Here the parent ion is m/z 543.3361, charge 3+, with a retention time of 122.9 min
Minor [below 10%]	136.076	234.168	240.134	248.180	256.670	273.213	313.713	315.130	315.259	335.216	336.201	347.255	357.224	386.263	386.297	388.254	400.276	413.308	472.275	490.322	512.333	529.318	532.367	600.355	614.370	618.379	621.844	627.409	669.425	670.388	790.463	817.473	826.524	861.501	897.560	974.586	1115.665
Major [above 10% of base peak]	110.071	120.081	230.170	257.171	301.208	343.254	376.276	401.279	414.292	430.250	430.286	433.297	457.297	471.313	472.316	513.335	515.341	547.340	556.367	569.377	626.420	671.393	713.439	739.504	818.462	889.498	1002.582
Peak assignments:
y1+ +K[+229.1629]	376.276
y2+ +H	513.335
y2++	257.171
y3+ +I	626.420
y3++	313.713
y4+ +L	739.504
b1+ +[+229.1629]-L	343.254
b2+ +N	457.297
b3+ +V	556.367
b4+ +D	671.393
b5+ +F	818.462
b6+ +A	889.498
b7+ +L	1002.582
b8+ +I	1115.665
a1+	315.259
a5+	790.463
a6+	861.501
a7+	974.586
Imm-H	110.071
Imm-F	120.081
whole tag	230.170
Top hit: [+229.1629]-LNVDFALIHK[+229.1629] - 0.99
Mods: a TMT 6/10/11-plex tag on the N-terminus and a TMT 6/10/11-plex tag on K10 | Elemental formula: C71[13C]8H128N16[15N]2O18 | Precursor error: +0.1 ppm | Protein match: Ribose-phosphate pyrophosphokinase 1 (PRPS1, A0ABI7YVU8) | Species: Felis catus | Neutral mass: 1626.986 Da

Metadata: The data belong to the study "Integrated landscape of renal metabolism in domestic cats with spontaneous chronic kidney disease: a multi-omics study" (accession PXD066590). In terms of species, the sample is from Felis catus. Recorded for this sample: material: kidney medulla. The protease here was trypsin. Instrument used: Orbitrap Fusion Lumos.